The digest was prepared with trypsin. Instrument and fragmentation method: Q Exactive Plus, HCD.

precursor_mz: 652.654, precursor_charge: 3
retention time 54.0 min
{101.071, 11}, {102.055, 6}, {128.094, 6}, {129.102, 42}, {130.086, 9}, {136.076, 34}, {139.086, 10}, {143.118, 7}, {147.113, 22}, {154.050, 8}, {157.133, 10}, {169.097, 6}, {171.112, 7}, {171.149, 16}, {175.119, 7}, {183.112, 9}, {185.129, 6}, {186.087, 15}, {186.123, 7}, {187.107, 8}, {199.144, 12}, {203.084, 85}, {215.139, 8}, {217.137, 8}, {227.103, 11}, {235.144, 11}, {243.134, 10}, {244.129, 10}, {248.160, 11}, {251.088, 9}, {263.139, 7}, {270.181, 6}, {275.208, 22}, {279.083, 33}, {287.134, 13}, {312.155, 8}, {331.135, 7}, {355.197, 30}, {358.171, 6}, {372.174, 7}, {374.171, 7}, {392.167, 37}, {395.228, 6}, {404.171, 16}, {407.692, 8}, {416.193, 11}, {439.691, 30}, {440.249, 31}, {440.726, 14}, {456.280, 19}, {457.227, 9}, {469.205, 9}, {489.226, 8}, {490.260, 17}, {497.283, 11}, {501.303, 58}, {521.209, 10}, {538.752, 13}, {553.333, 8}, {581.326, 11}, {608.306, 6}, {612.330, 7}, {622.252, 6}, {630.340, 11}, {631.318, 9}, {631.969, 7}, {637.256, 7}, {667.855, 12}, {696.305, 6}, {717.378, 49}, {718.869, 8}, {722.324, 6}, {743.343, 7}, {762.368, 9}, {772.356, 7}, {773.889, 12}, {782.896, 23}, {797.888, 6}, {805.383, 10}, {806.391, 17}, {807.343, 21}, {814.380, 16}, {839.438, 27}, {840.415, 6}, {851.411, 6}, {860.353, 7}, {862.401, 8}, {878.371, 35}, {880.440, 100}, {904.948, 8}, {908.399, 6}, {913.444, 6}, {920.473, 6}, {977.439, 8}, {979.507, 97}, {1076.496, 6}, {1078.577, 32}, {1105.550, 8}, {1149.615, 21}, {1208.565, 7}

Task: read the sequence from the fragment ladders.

Taking the precursor at m/z 652.654 with its charge of 3+, we get a neutral mass of 1954.940 Da.

y ions, from the C-terminus, starting at water plus a proton (19.018):
y1 147.113: +128.095 = K
y2 275.208: +128.095 = K
y4 501.303: +226.095 = a gap that fits E + P (order open)
y5 630.340: +129.037 = E
y6 717.378: +87.038 = S
y7 880.440: +163.062 = Y
y8 979.507: +99.067 = V
y9 1078.577: +99.070 = V
y10 1149.615: +71.038 = A
Interval from the last y ion to the full peptide (MH+): 806.33 = an unread stretch

Series: b; read from: N-terminus; start: a proton (1.007):
b2 279.083: +278.076 = a gap that fits D + Y, or M + M(+15.99) (order open)
b3 392.167: +113.084 = L/I
b4 521.209: +129.042 = E
b5 622.252: +101.043 = T
b7 807.343: +185.091 = a gap that fits A + N, or G + Q (order open)
b8 878.371: +71.028 = A
b9 977.439: +99.068 = V

Putting the steps together: [278.076]LET[185.091]AVVYSE[226.095]KK. This is not a full sequence. Any L could be I.

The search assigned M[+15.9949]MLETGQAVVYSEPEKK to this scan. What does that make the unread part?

M[+15.9949]M accounts for the 278.076 gap (calc. 278.076).
GQ accounts for the 185.091 gap (calc. 185.080).
PE accounts for the 226.095 gap (calc. 226.095).
Total: 1954.938 Da calculated, 1954.940 Da from the precursor.

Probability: 95%
Peak identities: imm(Q) (101.071); imm(E) (102.055); y1-H2O (129.102); y1-NH3 (130.086); imm(Y) (136.076); internal AV-CO (143.118); y1 (147.113); internal AV (171.112); internal VV-CO (171.149); internal GQ (186.087); internal VV (199.144); internal LE-CO (215.139); internal EP (227.103); internal VY-CO (235.144); internal LE (243.134); a2 (251.088); internal VY (263.139); internal AVV (270.181); y2 (275.208); b2 (279.083); internal TGQ (287.134); internal PEK (355.197); internal TGQA (358.171); internal MLE (374.171); b3 (392.167); y7++ (440.726); y8++ (490.260); y4 (501.303); b4 (521.209); y5-H2O (612.330); b5 (622.252); y5 (630.340); precursor-CH4SO+++ (631.318); y12++ (667.855); y6 (717.378); b7-CH4SO (743.343); y14-H2O++ (773.889); y14++ (782.896); b7 (807.343); b8-CH4SO (814.380); y15++ (839.438); b8 (878.371); y7 (880.440); b9-CH4SO (913.444); b9 (977.439); y8 (979.507); y9 (1078.577); y10 (1149.615)